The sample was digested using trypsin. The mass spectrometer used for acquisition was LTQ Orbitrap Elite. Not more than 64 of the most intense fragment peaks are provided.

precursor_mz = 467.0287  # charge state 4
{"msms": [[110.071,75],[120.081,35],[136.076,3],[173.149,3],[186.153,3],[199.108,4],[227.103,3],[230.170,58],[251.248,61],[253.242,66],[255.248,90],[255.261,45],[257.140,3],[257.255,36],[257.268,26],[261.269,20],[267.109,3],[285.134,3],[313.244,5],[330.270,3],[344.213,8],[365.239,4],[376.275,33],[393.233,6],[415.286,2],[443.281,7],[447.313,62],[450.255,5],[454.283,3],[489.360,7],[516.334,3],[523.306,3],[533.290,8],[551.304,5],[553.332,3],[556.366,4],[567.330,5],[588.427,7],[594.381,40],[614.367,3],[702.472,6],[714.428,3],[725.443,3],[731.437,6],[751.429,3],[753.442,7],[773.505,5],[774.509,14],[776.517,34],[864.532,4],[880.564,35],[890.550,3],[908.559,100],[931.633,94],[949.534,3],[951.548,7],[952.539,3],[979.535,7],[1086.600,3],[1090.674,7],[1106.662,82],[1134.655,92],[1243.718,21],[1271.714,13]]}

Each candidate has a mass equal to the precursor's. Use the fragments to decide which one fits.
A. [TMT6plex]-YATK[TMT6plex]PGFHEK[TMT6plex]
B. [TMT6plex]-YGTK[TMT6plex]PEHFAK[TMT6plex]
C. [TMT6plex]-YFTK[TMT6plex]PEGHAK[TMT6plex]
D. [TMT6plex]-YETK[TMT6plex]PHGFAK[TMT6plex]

Option B. Matched b and y ions by option: 2 for A, 10 for B, 3 for C and 5 for D.

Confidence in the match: near certain, 99%
Labelled peaks: 376.28 = y1; 447.31 = y2; 594.38 = y3; 731.44 = y4; 393.23 = b1; 450.26 = b2; 551.30 = b3; 908.56 = b4; 1134.66 = b6; 1271.71 = b7; 533.29 = b3-H2O; 890.55 = b4-H2O; 365.24 = a1; 523.31 = a3; 880.56 = a4; 1106.66 = a6; 1243.72 = a7; 516.33 = internal GTK[TMT6plex]; 556.37 = internal TK[TMT6plex]P; 110.07 = imm. H; 120.08 = imm. F; 136.08 = imm. Y; 230.17 = tag ion